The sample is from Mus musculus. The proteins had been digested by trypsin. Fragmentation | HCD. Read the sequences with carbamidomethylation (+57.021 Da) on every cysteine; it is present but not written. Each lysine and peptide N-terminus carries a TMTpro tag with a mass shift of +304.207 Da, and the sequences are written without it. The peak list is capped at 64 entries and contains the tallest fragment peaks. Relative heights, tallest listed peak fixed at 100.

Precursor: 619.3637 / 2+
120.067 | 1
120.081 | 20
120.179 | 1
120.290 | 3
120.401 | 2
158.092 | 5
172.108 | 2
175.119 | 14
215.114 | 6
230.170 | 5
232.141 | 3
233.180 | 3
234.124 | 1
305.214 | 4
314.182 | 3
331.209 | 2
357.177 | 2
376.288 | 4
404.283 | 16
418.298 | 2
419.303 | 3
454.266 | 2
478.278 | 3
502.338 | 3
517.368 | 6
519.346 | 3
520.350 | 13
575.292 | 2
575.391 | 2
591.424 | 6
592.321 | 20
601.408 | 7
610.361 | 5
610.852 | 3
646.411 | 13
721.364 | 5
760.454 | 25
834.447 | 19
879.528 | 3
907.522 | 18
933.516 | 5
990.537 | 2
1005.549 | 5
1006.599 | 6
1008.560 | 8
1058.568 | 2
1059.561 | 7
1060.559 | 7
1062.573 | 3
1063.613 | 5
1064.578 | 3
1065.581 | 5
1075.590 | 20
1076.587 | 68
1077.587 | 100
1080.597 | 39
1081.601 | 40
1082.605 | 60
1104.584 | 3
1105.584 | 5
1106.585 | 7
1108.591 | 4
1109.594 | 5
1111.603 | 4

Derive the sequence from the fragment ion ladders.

Since the precursor at m/z 619.3637 has charge 2+, its neutral mass is 1236.713 Da.

y series read C-terminus first; origin at water plus a proton (19.018):
y1 175.119: +156.101 = R
y2 232.141: +57.022 = G
y3 331.209: +99.068 = V
y4 478.278: +147.069 = F
y5 592.321: +114.043 = N
y6 721.364: +129.043 = E
y7 834.447: +113.083 = L/I
Subtract the last y ion from the whole peptide (MH+): 403.27 = V with the terminal +304.21

Reading the b ions from the N-terminus, with a proton (1.007) as the start:
b1 404.283: +403.276 = V with the terminal +304.21
b2 517.368: +113.085 = L/I
b3 646.411: +129.043 = E
b4 760.454: +114.043 = N
b5 907.522: +147.068 = F
b6 1006.599: +99.077 = V
b7 1063.613: +57.014 = G
How far from the last b ion to MH+ minus water? 156.10 = R

The peptide comes out as VLENFVGR, calculated mass 1236.715 Da. The mass differences alone cannot distinguish L from I.

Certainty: confident, 99%
Fragment annotation:
  760.454 b4
  120.081 imm F
  592.321 y5
  834.447 y7
  907.522 b5
  404.283 b1
  175.119 y1
  646.411 b3
  517.368 b2
  1006.599 b6
  215.114 y2-NH3
  158.092 y1-NH3
  1063.613 b7
  610.361 parent-H2O²⁺
  721.364 y6
  376.288 a1
  305.214 whole tag
  478.278 y4
  879.528 a5
  232.141 y2
  610.852 parent-NH3²⁺
  314.182 y3-NH3
  331.209 y3
  575.292 y5-NH3
  357.177 int(LEN)